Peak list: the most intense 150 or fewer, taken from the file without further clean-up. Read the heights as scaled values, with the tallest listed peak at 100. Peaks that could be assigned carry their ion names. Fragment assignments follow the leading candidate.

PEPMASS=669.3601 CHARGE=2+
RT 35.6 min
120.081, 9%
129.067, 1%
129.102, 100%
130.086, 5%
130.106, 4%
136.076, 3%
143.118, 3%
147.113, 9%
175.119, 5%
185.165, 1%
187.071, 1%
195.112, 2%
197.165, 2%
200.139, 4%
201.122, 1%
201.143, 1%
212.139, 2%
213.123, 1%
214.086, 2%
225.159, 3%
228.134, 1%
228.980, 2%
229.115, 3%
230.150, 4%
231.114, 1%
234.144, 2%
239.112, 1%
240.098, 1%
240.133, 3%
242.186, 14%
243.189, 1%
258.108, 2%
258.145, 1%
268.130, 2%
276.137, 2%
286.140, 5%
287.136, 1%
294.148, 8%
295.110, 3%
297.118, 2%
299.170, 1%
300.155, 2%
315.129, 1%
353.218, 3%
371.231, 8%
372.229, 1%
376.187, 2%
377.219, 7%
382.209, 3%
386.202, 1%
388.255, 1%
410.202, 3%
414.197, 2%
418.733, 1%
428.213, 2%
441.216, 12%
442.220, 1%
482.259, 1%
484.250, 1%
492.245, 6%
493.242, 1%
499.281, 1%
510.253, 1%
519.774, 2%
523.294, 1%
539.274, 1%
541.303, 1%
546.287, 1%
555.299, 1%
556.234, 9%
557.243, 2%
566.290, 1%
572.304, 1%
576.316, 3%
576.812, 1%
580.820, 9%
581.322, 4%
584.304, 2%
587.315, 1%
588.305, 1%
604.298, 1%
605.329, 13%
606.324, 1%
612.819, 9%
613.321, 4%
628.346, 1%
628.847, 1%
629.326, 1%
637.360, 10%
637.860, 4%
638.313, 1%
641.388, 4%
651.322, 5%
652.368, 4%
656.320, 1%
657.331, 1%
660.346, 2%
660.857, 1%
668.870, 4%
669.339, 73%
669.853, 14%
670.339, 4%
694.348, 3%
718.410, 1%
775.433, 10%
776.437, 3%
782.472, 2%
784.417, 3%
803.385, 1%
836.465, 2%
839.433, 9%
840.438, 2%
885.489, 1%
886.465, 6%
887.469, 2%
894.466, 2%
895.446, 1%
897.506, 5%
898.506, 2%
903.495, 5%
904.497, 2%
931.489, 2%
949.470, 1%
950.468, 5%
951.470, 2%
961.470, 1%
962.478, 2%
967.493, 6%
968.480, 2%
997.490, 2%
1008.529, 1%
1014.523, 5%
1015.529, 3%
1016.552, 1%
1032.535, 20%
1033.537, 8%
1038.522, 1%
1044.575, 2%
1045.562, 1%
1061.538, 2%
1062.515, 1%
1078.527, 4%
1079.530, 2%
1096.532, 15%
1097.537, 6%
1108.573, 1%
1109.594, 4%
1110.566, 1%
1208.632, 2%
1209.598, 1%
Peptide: no reliable match
Precursor neutral mass: 1336.706 Da

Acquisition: The sample: organism: Metallosphaera javensis; material: whole cells; treatment: none (host monoculture). Protease used: trypsin. Instrument: Orbitrap Exploris 480; fragmentation: HCD.